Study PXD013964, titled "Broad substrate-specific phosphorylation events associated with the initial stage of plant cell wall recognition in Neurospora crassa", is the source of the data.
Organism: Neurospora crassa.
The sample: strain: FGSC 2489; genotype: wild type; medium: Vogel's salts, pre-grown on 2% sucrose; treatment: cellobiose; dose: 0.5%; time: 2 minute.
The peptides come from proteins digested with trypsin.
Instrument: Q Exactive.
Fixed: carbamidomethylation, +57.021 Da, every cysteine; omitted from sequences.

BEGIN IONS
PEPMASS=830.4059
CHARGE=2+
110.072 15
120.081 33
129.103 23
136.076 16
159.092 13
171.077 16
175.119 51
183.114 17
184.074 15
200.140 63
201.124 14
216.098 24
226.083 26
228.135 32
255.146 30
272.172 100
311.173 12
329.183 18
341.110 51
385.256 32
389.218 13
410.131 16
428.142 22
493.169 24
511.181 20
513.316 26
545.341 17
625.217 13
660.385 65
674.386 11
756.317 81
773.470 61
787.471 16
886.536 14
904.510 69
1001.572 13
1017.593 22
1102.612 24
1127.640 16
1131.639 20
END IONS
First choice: [-17.0265]-QNDSTNLMLFQIPR
Posterior probability: 90%
Chemical formula: C72H114N20O23S
Theoretical neutral mass: 1658.8086 Da
Precursor mass error: -6.9 ppm
Share of listed intensity explained: 77%
Bonds covered: 12 of 13
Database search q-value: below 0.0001
From protein: 2-keto-4-pentenoate hydratase (NCU03283, V5IR23)
Organism: Neurospora crassa
Precursor neutral mass: 1658.797 Da
Order taken from the database: Q1-N2
Annotation: 175.119 (y1); 272.172 (y2); 385.256 (y3); 513.316 (y4); 660.385 (y5); 773.470 (y6); 904.510 (y7); 1017.593 (y8); 1131.639 (y9); 226.083 (b2); 341.110 (b3); 428.142 (b4); 756.317 (b7); 255.146 (y2-NH3); 410.131 (b4-H2O); 511.181 (b5-H2O); 625.217 (b6-H2O); 200.140 (internal-NL-CO); 216.098 (internal-TN); 228.135 (internal-NL); 311.173 (internal-TNL-H2O); 329.183 (internal-TNL); 389.218 (internal-LFQ); 120.081 (Imm-F)